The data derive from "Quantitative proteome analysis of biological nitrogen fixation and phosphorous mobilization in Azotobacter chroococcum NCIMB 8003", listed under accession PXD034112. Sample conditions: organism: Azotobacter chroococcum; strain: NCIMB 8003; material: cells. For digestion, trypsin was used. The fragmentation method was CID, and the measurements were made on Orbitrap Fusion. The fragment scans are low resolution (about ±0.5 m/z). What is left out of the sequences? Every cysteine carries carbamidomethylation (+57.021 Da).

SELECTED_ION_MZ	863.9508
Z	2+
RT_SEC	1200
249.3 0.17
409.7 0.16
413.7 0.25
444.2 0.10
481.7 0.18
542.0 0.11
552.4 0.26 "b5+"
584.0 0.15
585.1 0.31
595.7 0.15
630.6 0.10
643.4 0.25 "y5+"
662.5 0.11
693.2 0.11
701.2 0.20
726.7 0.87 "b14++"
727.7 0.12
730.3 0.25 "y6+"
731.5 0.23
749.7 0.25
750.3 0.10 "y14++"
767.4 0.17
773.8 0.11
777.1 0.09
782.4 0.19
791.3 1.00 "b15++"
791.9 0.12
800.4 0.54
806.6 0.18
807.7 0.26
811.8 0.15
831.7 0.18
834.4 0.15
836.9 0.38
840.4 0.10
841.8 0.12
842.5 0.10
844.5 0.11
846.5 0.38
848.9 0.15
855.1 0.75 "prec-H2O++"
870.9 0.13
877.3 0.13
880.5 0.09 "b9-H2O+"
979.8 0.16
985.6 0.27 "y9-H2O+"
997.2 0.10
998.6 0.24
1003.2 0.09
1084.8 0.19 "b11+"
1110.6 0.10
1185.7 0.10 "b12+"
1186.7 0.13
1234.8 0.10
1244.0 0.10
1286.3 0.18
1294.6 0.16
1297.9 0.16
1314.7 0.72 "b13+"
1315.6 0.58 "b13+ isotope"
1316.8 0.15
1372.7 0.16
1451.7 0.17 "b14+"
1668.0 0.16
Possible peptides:
#1 RAQPVATSSVSTEHEK (confidence 0.99)
Mods: none | Formula: C71H119N23O27 | Precursor mass error: +13.0 ppm | Share of listed intensity explained: 40% | Backbone bonds with an ion: 8 of 15 | Neutral mass: 1725.887 Da